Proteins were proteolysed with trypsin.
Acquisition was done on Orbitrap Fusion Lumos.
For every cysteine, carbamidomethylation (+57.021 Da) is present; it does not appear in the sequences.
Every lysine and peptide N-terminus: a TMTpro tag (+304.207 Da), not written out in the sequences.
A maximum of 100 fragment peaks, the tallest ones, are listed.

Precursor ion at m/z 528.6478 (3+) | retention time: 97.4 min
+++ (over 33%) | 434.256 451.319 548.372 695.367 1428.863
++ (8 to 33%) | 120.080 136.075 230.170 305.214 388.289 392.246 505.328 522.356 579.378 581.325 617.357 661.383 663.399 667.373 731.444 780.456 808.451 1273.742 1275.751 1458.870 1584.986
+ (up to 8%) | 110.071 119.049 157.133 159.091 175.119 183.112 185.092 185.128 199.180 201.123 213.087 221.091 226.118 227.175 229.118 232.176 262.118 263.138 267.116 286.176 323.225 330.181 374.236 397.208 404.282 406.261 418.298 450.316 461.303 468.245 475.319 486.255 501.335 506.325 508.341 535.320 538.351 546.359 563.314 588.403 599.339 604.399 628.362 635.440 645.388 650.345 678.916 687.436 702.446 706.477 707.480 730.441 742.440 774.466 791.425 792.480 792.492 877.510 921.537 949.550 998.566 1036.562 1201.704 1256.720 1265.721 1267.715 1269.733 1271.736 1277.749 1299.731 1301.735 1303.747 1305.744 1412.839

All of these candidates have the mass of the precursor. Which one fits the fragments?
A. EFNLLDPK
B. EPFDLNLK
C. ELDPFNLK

Option A.

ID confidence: 0.90
Not ruled out: EFNLIDPK 0.05
Marked peaks under the best match: imm. F (120.080) | internal DP-CO (185.092) | internal LL-CO (199.180) | internal LD-CO (201.123) | internal DP (213.087) | internal LL (227.175) | internal LD (229.118) | internal FN (262.118) | intact tag (305.214) | a1 (406.261) | b1 (434.256) | y1 (451.319) | y2 (548.372) | b2-H2O (563.314) | b2 (581.325) | y3-H2O (645.388) | y3 (663.399) | a3 (667.373) | b3 (695.367) | a4 (780.456) | b4-NH3 (791.425) | b4 (808.451) | b5 (921.537) | b6 (1036.562)
Another precursor seems to contribute: SPQLFALAK, 3+, precursor 528.33. Ions: y2 (522.356) | b3 (617.357) | y3 (635.440) | y4 (706.477) | b4 (730.441) | b5 (877.510)